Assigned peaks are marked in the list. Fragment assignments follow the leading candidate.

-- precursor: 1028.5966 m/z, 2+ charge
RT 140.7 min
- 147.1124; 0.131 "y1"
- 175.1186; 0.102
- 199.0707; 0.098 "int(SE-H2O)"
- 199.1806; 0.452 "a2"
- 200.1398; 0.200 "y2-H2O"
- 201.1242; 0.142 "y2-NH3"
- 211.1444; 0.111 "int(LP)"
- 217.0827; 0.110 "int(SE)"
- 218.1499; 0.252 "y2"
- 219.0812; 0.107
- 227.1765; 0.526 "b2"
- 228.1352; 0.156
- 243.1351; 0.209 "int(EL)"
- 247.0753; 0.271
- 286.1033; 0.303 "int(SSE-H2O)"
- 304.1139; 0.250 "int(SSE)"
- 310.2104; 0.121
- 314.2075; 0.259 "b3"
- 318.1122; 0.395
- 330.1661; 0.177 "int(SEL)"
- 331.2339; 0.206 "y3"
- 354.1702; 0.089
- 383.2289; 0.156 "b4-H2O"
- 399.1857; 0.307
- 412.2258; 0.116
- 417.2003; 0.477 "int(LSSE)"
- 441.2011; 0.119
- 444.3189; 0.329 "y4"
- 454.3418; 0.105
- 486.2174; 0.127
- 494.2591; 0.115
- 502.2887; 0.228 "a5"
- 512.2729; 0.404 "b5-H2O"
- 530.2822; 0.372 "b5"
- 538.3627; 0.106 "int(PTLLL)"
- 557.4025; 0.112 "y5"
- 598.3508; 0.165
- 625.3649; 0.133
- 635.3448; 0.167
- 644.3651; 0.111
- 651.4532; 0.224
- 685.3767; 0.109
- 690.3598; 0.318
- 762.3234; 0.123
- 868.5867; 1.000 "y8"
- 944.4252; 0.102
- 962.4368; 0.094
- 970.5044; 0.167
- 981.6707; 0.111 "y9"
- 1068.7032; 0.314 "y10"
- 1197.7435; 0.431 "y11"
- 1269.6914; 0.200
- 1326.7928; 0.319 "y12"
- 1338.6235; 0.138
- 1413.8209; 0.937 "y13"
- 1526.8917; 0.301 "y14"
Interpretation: ILSSELSEESLPTLLLIAK
Match confidence: confident, 99%
Chemical formula: C93H162N20O31
Calculated mass: 2055.1715 Da
Precursor mass error: +3.5 ppm
From protein: Kinetochore-associated protein 1 (Kntc1, Q8C3Y4)
Species: Mus musculus
Precursor neutral mass: 2055.179 Da
Residues whose order the peaks leave open: S4-E5, P12-L14

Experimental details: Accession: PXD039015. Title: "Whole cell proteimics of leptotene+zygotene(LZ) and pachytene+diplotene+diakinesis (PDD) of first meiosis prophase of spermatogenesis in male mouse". Organism(s): Mus musculus. Digestion enzyme: trypsin. How were the spectra acquired? On Q Exactive Plus, using HCD.